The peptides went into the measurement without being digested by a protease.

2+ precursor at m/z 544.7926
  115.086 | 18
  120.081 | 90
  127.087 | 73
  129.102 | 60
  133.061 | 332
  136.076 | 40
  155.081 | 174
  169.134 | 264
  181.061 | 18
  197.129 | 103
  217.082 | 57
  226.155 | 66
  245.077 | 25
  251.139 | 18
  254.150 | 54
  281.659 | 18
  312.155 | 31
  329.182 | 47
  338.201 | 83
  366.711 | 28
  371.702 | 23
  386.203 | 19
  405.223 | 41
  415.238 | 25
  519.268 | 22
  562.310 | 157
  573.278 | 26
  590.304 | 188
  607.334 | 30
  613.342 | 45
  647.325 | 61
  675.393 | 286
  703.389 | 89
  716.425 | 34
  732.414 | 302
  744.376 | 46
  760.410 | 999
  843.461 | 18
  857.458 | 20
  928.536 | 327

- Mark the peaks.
  m/z 120.08: F immonium
m/z 127.09: int GP-CO
m/z 133.06: y1
m/z 155.08: int GP
m/z 169.13: int PV-CO
m/z 197.13: int PV
m/z 254.15: int GPV
m/z 312.16: y3-NH3
m/z 329.18: y3
m/z 371.70: b8-H2O++
m/z 386.20: y4
m/z 405.22: b3
m/z 519.27: b5
m/z 562.31: a6
m/z 573.28: b6-NH3
m/z 590.30: b6
m/z 675.39: a7
m/z 703.39: b7
m/z 732.41: a8
m/z 760.41: b8
m/z 857.46: b9

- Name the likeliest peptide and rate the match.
  1. FTRGGALGPVN (prob. 0.90)

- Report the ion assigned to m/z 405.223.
  The ion at m/z 405.223 is b3, corresponding to the first 3 residues (FTR), charge 1+.

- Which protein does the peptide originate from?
  Photosystem I P700 chlorophyll a apoprotein A2 (psaB, A0A109RT23, Medicago sativa), residues 104 to 114 (shared; other genes: 1).

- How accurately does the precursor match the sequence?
  m/z calculated: 544.7960. Resulting error: -6.2 ppm.